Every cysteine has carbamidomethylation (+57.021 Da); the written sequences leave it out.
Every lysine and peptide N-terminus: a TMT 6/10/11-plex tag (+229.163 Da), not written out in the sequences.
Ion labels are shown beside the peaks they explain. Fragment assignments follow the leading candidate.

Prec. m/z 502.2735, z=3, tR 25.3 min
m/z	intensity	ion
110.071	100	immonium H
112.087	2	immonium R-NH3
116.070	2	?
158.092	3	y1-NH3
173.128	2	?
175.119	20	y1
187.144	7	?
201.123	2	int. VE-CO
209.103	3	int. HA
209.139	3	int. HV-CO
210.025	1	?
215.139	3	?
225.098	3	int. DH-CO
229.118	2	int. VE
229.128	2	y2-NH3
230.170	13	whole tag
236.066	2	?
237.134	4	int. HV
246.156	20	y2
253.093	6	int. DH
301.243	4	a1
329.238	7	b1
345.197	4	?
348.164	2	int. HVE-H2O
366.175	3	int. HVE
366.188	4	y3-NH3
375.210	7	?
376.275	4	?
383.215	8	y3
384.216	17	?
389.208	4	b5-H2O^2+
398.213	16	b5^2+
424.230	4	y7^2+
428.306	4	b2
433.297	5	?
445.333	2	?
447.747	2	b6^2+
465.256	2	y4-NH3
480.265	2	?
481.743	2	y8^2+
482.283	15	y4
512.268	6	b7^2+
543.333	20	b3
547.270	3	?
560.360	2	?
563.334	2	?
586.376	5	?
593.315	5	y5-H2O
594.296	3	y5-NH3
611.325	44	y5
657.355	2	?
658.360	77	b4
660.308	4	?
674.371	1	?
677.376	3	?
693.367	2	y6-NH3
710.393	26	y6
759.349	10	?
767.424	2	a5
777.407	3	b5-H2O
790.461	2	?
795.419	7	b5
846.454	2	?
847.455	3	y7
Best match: VVDDHVEVHAR
Reliability: near certain, 99%
Competing matches: none
Chemical formula: C62[13C]4H106N19[15N]O20; Share of listed intensity explained: 83%; From protein: Heat shock protein beta-6 (Hspb6, Q5EBG6); Residues: 92-102; Species: Mus musculus; Order not fixed by the main ion series: none

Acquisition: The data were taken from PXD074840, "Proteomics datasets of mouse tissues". The sample under study is from Mus musculus. Experimental condition: strain: C57BL/6N; sex: male and female mixed in TMT set. Protein cleavage by trypsin. Fragmentation was carried out by HCD, with Orbitrap Exploris 240 as the instrument.